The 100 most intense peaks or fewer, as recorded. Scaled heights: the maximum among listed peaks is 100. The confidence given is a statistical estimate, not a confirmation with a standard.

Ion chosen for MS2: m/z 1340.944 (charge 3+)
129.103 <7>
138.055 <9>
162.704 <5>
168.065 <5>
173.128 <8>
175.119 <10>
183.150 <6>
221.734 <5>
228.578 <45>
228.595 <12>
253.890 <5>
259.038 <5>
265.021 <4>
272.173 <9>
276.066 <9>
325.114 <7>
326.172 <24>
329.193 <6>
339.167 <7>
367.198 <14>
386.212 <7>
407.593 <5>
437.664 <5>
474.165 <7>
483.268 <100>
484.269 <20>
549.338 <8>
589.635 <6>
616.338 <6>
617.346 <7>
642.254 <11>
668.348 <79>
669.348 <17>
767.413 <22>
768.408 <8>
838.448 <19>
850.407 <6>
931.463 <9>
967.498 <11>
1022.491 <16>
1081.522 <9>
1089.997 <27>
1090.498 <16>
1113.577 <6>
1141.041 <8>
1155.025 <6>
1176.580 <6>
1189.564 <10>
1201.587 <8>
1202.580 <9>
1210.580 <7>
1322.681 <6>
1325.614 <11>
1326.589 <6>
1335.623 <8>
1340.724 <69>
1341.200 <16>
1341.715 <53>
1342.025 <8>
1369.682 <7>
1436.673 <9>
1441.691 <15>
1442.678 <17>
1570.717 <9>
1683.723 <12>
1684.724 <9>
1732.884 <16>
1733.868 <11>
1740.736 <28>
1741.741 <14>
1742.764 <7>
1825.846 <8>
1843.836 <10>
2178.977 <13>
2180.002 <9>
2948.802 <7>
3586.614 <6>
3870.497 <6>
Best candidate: DC(+57.02)PTPAPGLLSLSC(+57.02)MLEPLDLGGGDEDENEAVGQPGGPR
How sure: almost certain
Mods: carbamidomethylation on C2 and carbamidomethylation on C14
Matched intensity: 50%
Protein's organism: Homo sapiens
Residues whose order the peaks leave open: D1-C2, P3-T4, P5-A6, P7-L10, S11-E17, P18-L21, G23-E26, G33-Q34
Peak annotations: y1 (175.119), y2 (272.173), b2 (276.066), internal-PLD (326.172), y3 (329.193), internal-PTPA (367.198), y4 (386.212), b4 (474.165), y5 (483.268), y5 iso1 (484.269), internal-PAPGLL (549.338), b6 (642.254), y7 (668.348), y7 iso1 (669.348), y8 (767.413), y9 (838.448), y10 (967.498), b10 (1022.491), y11 (1081.522), y22²⁺ (1089.997), y22²⁺ iso1 (1090.498), y12 (1210.580), y13 (1325.614), y17 (1683.723), y17 iso1 (1684.724), y18 (1740.736), y18 iso1 (1741.741), y22 (2178.977)

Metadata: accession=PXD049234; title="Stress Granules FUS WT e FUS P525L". organism=Homo sapiens. Experimental condition: material: stress granule immunoprecipitate; genotype: FUS wild type; treatment: anti-GFP pull-down (GFP-G3BP1); stress: sodium arsenite 0.5 mM. Protein digestion was performed with trypsin. The fragmentation method was HCD, and the measurements were made on Orbitrap Exploris 480.